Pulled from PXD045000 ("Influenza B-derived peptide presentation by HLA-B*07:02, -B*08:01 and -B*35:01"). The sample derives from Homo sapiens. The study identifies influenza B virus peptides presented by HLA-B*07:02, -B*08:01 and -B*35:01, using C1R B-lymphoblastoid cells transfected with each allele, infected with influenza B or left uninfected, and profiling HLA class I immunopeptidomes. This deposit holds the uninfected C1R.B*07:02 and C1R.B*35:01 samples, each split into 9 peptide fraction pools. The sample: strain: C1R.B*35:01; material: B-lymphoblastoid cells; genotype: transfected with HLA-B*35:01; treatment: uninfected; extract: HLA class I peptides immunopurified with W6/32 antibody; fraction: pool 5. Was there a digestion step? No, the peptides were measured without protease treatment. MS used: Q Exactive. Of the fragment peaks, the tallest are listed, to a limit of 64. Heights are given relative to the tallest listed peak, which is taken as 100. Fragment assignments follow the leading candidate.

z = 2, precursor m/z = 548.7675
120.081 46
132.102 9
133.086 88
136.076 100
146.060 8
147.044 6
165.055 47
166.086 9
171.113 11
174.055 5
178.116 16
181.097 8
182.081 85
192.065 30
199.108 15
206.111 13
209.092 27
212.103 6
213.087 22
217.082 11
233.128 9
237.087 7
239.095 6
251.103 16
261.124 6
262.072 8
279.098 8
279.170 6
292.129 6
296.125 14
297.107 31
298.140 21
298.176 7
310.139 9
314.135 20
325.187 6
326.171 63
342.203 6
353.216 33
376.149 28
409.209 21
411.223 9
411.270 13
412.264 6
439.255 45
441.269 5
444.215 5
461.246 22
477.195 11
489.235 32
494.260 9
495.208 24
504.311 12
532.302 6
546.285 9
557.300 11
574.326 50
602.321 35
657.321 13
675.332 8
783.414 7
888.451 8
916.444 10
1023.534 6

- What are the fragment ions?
  y_1 +Y (182.081) | y_2 +D (297.107) | y_4 +PT (495.208) | b_2 +YP (261.124) | b_3 +D (376.149) | b_4 +L (489.235) | b_5 +L (602.321) | y_2-H2O (279.098) | y_4-H2O (477.195) | a_2 (233.128) | a_5 (574.326) | internal PTD-H2O (296.125) | internal PTD (314.135) | internal PDL (326.171) | internal DLL (342.203) | internal PDLL (439.255) | immonium Y (136.076)

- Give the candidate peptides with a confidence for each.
  YPDLLPTDY
Posterior probability: 99%
Other candidates: n/a

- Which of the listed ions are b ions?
  b2, b3, b4 and b5.

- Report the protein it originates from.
  Vam6/Vps39-like protein (VPS39, Q96JC1), residues 383 to 391.

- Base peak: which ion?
  m/z 136.076 is due to immonium Y, that is, the immonium ion of tyrosine.

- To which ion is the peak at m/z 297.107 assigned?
  m/z 297.107, ion y_2, the last 2 residues (DY), charge 1+.